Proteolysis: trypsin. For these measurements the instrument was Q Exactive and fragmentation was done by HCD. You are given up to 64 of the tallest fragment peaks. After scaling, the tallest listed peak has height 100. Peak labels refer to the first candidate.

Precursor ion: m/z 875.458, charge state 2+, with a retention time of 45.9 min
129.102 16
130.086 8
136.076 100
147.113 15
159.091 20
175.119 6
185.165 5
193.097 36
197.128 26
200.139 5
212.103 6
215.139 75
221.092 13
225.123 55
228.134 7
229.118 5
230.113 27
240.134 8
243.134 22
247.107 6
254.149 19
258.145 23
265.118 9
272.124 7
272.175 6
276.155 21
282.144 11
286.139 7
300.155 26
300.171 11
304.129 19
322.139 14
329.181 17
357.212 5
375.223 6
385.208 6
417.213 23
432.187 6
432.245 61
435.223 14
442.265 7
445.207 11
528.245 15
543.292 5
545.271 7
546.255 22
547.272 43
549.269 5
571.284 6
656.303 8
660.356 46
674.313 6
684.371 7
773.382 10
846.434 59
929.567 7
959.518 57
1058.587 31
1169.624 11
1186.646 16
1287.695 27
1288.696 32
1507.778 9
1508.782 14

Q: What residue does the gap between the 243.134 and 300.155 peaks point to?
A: Gap: 57.021 | Match: glycine (G) | Residue mass: 57.021

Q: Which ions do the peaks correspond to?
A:
imm Y	136.076
a2	215.139
y4	432.245
y7	846.434
y8	959.518
b2-H2O	225.123
y6	660.356
y5	547.272
int(GY-CO)	193.097
y11 13C	1288.696
y9	1058.587
int(TQ)	230.113
y11	1287.695
b3	300.155
y2-H2O	258.145
b2	243.134
b5-H2O	546.255
y2	276.155
imm W	159.091
int(GYT-H2O)	304.129
int(TQV)	329.181
y1-H2O	129.102
y10	1186.646
y1	147.113
y13 13C	1508.782
int(GYT)	322.139
int(LGYT)	435.223
int(GY)	221.092
b4-H2O	445.207
int(LW)	300.171
b3-H2O	282.144
y10-NH3	1169.624
b7-H2O	773.382
int(YT)	265.118
y13	1507.778
y1-NH3	130.086
int(LDG)	286.139
int(DGV)	272.124
int(TQVL)	442.265
int(QV)	228.134
int(TQ-H2O)	212.103
int(LDGV)	385.208
int(LW-CO)	272.175
b6-H2O	674.313
int(YT-H2O)	247.107
y3	375.223
int(LD)	229.118
y3-H2O	357.212
int(QV-CO)	200.139

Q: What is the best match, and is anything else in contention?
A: ELGYTQVLWLDGVEK 99%

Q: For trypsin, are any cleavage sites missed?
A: The peptide contains none.

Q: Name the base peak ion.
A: m/z 136.076 = imm Y; the immonium ion of tyrosine.

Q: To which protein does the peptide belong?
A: Branched-chain-amino-acid aminotransferase (Cthe_0856, A3DDR1, Acetivibrio thermocellus), residues 213 to 227.

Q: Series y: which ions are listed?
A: y1, y2, y3, y4, y5, y6, y7, y8, y9, y10, y11 and y13.